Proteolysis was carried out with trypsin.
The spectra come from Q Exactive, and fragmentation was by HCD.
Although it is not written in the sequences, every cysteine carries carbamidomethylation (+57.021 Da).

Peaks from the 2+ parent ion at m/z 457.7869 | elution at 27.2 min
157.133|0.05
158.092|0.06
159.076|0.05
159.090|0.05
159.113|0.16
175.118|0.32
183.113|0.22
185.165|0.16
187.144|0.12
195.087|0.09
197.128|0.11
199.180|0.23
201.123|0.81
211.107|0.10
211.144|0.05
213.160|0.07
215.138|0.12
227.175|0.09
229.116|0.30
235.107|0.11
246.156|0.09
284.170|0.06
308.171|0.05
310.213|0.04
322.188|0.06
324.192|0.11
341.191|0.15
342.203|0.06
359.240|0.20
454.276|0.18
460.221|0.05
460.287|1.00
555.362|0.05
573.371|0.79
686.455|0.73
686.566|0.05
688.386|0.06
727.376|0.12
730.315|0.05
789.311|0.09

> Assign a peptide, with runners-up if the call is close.
- EVLLTLAR | almost certain

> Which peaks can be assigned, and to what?
* 460.287 = y4
* 201.123 = a2
* 573.371 = y5
* 686.455 = y6
* 175.118 = y1
* 229.116 = b2
* 199.180 = int. LL-CO
* 359.240 = y3
* 185.165 = int. VL-CO
* 187.144 = int. LT-CO
* 215.138 = int. LT
* 324.192 = b3-H2O
* 197.128 = int. LT-H2O
* 211.107 = b2-H2O
* 227.175 = int. LL
* 246.156 = y2
* 213.160 = int. VL
* 342.203 = b3
* 158.092 = y1-NH3
* 555.362 = y5-H2O

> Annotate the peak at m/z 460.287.
That's y4 at m/z 460.287, in other words the last 4 residues (TLAR), charge 1+.

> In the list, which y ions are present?
y1, y2, y3, y4, y5 and y6.

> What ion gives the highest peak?
The peak at m/z 460.287 is the ion y4, which here means the last 4 residues (TLAR), charge 1+.

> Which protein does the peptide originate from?
Sulfate transporter 4.1, chloroplastic-like (LOC104227828, A0A1U7WMG2, Nicotiana sylvestris), residues 616 to 623; the same sequence is also encoded elsewhere (other genes: 1).